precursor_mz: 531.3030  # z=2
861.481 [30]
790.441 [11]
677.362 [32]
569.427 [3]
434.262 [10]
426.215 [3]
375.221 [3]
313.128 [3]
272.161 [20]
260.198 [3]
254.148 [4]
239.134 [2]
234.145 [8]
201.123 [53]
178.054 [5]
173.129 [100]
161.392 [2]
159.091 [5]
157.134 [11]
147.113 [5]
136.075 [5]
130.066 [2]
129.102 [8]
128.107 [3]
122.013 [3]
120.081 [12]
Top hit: SLAIGWSLSK 99%
Molecular formula: C49H80N12O14 | Calculated mass: 1060.5917 Da | Precursor error: -0.2 ppm | Backbone bonds with an ion: 6 of 9 | Neutral mass: 1060.591 Da | Order taken from the database: S1-L2, G5-W6, S7-L8
Peak labels: a2 at 173.129 | b2 at 201.123 | y6 at 677.362 | y8 at 861.481 | b3 at 272.161 | y7 at 790.441 | y4 at 434.262 | y1-H2O at 129.102 | y2 at 234.145 | y1 at 147.113 | immonium W at 159.091 | b3-H2O at 254.148

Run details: Proteins were subjected to digestion with trypsin. Run on Orbitrap Fusion. Peaks come from MaxQuant's processed lists, in which most multiply charged fragments are given as 1+.